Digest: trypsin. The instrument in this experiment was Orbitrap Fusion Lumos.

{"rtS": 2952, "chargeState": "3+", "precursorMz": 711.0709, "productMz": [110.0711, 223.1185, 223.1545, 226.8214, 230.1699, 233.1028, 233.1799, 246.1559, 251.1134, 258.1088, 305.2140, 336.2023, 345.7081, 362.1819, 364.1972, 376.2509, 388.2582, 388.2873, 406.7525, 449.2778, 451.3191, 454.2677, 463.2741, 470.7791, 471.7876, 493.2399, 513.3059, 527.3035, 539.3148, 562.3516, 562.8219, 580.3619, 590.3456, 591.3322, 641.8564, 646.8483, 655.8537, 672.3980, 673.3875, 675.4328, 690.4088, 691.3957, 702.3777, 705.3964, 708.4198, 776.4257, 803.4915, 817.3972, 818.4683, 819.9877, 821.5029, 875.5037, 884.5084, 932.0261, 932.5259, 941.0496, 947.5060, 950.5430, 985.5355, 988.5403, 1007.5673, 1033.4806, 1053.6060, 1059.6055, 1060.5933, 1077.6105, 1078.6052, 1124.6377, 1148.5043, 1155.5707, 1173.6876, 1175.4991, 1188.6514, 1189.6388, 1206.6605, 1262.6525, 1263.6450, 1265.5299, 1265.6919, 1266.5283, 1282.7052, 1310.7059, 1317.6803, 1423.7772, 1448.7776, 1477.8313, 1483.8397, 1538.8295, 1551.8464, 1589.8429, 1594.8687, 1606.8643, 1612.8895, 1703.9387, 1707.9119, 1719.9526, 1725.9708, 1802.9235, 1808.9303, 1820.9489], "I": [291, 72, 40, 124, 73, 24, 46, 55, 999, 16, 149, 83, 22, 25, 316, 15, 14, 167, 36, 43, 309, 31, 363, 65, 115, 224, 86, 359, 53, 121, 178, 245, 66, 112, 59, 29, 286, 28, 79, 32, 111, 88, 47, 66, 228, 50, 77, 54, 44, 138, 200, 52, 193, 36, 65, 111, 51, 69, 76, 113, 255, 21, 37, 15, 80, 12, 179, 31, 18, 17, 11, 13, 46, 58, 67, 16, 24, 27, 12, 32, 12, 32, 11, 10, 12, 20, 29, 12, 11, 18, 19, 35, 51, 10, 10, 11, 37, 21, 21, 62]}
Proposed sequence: (ac)-AHIEK(tmtpro)QAGELQEK(tmtpro)
Confidence in the match: firm
Other candidates: none
Modified residues: acetylation on the N-terminus, a TMTpro tag on K5 and a TMTpro tag on K13 | Elemental formula: C81[13C]14H157N21[15N]4O29 | Calculated monoisotopic mass: 2130.1930 Da | Mass error: -1.0 ppm | Share of listed intensity explained: 75% | Bonds covered: 12 of 12 | Order not shown by the fragments: none
Labelled peaks: H immonium (110.0711); a2 (223.1185); b2-H2O (233.1028); b2 (251.1134); internal QE (258.1088); cleaved tag (305.2140); a3 (336.2023); y3-H2O²⁺ (345.7081); b3 (364.1972); y1 (451.3191); b5-H2O²⁺ (454.2677); b5²⁺ (463.2741); b4 (493.2399); b6²⁺ (527.3035); y2-H2O (562.3516); b7²⁺ (562.8219); y2 (580.3619); b8²⁺ (591.3322); b9-H2O²⁺ (646.8483); b9²⁺ (655.8537); y12³⁺ (673.3875); internal IEK(tmtpro) (675.4328); y3-H2O (690.4088); y3-NH3 (691.3957); prec-NH3³⁺ (705.3964); y3 (708.4198); b11²⁺ (776.4257); y4-H2O (803.4915); y9²⁺ (819.9877); y4 (821.5029); y10-H2O²⁺ (875.5037); y10²⁺ (884.5084); y11²⁺ (941.0496); y5 (950.5430); y6 (1007.5673); b6 (1053.6060); y7-H2O (1060.5933); y7 (1078.6052); b7 (1124.6377); y8-H2O (1188.6514); y8-NH3 (1189.6388); y8 (1206.6605); a9 (1282.7052); b9 (1310.7059); b10 (1423.7772); b11 (1551.8464)